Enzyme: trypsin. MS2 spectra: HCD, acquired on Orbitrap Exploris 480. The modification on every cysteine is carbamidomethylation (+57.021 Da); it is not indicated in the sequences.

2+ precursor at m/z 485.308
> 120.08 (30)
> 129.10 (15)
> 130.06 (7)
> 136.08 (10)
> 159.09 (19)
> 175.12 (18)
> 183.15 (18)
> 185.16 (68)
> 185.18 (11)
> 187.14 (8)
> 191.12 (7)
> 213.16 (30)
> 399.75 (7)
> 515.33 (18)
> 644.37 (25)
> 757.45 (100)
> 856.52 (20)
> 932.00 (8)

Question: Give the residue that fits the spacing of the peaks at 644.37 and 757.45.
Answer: The residue matching the gap of 113.08 is leucine or isoleucine (L/I), residue mass 113.08.

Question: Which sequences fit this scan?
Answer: IVLENLIR
Estimated probability: 0.99
Not ruled out: n/a

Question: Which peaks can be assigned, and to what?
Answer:
175.12,y1
185.16,a2
213.16,b2
515.33,y4
644.37,y5
757.45,y6
856.52,y7

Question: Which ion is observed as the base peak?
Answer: m/z 757.45 = y6; the last 6 residues (LENLIR), charge 1+.